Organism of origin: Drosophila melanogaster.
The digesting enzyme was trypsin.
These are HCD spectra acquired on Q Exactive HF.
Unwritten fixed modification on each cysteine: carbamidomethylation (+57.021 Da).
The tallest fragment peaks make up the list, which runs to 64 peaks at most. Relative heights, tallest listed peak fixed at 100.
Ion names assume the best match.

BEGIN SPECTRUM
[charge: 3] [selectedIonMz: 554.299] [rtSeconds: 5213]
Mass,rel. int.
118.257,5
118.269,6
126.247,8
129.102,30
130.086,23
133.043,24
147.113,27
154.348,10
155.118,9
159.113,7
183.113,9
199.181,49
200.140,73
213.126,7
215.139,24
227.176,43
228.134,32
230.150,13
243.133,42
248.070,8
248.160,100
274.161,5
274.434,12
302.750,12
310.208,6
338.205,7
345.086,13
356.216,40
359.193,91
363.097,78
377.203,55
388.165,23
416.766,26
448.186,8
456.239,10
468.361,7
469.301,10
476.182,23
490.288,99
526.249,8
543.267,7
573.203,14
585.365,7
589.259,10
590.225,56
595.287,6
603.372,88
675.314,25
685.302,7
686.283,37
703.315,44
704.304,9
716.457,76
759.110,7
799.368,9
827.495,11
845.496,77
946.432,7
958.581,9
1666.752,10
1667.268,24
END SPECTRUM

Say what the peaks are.
147.113 is y1, 248.160 is y2, 377.203 is y3, 490.288 is y4, 603.372 is y5, 716.457 is y6, 845.496 is y7, 958.581 is y8, 228.134 is b2, 388.165 is b3, 590.225 is b5, 703.315 is b6, 129.102 is y1-H2O, 130.086 is y1-NH3, 230.150 is y2-H2O, 359.193 is y3-H2O, 585.365 is y5-H2O, 827.495 is y7-H2O, 573.203 is b5-NH3, 685.302 is b6-H2O, 686.283 is b6-NH3, 799.368 is b7-NH3, 200.140 is a2, 675.314 is a6, 199.181 is LL-CO internal, 215.139 is LE-CO internal, 227.176 is LL internal, 243.133 is LE internal, 248.070 is CS internal, 338.205 is LLE-H2O internal, 345.086 is CSD-H2O internal, 356.216 is LLE internal, 363.097 is CSD internal, 469.301 is LLEL internal, 476.182 is ICSD internal, 133.043 is C(cam) immonium

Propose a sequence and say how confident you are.
#1 NICSDLLELLIETK (confidence 99%)

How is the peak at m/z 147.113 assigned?
That peak, m/z 147.113, is y1: the last residue (K), charge 1+.

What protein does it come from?
ATP-dependent RNA helicase bel (bel, Q9VHP0), residues 669 to 682; it is shared, with other genes numbering 1.